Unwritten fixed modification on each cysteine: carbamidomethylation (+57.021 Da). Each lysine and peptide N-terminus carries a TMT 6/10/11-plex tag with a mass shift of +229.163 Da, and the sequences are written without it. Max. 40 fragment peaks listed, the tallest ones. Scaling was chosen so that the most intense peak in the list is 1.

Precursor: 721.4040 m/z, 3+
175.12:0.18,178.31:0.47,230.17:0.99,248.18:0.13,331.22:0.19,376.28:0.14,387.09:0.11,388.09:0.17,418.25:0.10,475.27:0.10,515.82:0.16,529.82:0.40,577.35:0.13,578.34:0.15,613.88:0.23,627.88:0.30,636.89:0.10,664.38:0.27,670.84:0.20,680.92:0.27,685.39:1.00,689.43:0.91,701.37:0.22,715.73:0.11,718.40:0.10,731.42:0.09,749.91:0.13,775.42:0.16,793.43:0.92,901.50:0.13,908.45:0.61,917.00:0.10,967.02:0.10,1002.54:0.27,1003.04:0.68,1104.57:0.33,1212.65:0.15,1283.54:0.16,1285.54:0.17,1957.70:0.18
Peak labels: 376.28 y1+, 577.35 y4+, 664.38 y5+, 793.43 y6+, 908.45 y7+, 1104.57 y9+, 731.42 y10++, 331.22 b1+, 418.25 b2+, 475.27 b3+, 701.37 b5+, 529.82 b6++, 578.34 b7++, 627.88 b8++, 685.39 b9++, 749.91 b10++, 775.42 y6-H2O+, 230.17 intact tag
Matches:
* TSGPEKPVN[Deamidated]ESGSGK (confidence 99%)
Modified residues: deamidation on N9
Molecular formula: C84[13C]12H159N20[15N]3O32
Precursor error: +3.1 ppm
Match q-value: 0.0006
Precursor neutral mass: 2161.190 Da

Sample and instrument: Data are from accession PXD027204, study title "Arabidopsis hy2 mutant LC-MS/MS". Sampled organism(s): Arabidopsis thaliana. Sample details: strain: Col-4; material: seedlings; genotype: wild type; medium: half-strength Murashige and Skoog, 1% sucrose, agar; fraction: 5. The protein sample was treated with trypsin for digestion. The mass spectrometer used was Orbitrap Fusion Lumos, with HCD as the fragmentation method.